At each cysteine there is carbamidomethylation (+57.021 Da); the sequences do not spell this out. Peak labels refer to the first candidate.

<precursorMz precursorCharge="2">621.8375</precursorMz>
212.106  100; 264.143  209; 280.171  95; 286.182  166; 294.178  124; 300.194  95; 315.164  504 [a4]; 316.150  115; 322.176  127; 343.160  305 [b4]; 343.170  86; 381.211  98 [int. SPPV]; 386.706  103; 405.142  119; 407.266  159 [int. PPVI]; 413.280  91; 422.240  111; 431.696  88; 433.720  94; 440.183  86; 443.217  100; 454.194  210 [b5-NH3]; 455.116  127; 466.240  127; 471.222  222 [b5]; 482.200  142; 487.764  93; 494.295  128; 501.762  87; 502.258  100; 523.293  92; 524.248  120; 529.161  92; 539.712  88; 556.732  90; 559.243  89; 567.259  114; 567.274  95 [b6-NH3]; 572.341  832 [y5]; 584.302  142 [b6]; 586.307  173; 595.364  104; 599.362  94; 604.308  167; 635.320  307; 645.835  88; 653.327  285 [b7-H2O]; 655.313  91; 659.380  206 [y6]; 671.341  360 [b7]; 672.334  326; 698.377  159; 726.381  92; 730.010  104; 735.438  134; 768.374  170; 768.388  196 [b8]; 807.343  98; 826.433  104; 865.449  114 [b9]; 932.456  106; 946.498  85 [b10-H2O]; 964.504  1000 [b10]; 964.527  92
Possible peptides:
  GDGIQLSPPVIF: 99%
Modifications: none; Calculated monoisotopic mass: 1241.6656 Da; Error: -4.1 ppm; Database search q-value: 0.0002; Species: Akkermansia muciniphila; Specificity: one end was not made by the enzyme; Stretches of unproven order: G1-I4, I11-F12

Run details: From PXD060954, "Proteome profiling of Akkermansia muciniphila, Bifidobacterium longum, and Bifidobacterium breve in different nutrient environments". Source organism: Akkermansia muciniphila ATCC BAA-835. Sample details: strain: ATCC BAA-835; treatment: monoculture; medium: BHI base medium; material: cell pellet; time: 24 h. The protease here was trypsin. Spectrometer: timsTOF Pro.